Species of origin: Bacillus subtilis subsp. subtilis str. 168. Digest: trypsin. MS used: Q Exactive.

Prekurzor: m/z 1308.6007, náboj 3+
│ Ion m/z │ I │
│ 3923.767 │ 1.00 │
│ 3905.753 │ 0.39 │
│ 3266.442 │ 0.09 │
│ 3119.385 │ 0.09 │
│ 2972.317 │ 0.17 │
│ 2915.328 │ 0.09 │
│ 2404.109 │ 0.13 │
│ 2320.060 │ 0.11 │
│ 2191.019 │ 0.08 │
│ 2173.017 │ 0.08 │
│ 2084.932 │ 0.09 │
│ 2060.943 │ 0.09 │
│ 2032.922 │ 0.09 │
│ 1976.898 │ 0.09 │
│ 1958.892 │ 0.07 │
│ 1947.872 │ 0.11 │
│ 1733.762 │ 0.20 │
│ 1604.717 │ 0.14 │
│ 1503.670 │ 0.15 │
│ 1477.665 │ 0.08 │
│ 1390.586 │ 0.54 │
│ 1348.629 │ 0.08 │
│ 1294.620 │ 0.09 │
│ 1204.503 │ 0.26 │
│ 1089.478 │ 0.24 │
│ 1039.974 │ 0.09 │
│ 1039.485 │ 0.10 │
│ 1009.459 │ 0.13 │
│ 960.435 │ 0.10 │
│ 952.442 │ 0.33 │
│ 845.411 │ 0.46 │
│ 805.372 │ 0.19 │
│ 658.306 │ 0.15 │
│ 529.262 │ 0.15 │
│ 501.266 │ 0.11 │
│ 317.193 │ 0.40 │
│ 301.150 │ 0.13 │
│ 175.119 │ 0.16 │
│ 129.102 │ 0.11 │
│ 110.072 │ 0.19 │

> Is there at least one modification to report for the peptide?
No, none to report.

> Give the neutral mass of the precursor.
Mass (neutral) 3922.780 Da, computed as (m/z − 1.00728) × 3.

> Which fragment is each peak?
110.072 immonium H | 175.119 y1 | 301.150 b3 | 317.193 y3 | 501.266 a5 | 529.262 b5 | 658.306 b6 | 805.372 b7 | 845.411 y8 | 952.442 b8 | 960.435 y9 | 1009.459 b9 | 1039.485 b18^2+ | 1089.478 y10 | 1204.503 y11 | 1348.629 b12 | 1390.586 y12 | 1477.665 b13 | 1503.670 y13 | 1604.717 y14 | 1733.762 y15 | 1947.872 y17 | 1958.892 b17-H2O | 1976.898 b17 | 2060.943 b18-NH3 | 2084.932 y18 | 2173.017 b19-H2O | 2191.019 b19 | 2320.060 b20 | 2404.109 b21-NH3 | 2915.328 y25 | 2972.317 y26 | 3119.385 y27 | 3266.442 y28 | 3923.767 p

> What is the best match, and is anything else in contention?
KGDEVEFFGPEIENFTHTIETIWDEDGNELDAAR
Probability: 99%
Other candidates: none in contention

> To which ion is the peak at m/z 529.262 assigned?
m/z 529.262 corresponds to b5, i.e. the first 5 residues (KGDEV), charge 1+.

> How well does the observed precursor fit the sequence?
Error in ppm: -0.2 (calculated m/z 1308.6009).

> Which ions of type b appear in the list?
b3, b5, b6, b7, b8, b9, b12, b13, b17, b18, b19 and b20.

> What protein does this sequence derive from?
tRNA hydroxylation protein P1 (trhP1, O32034), residues 365 to 398.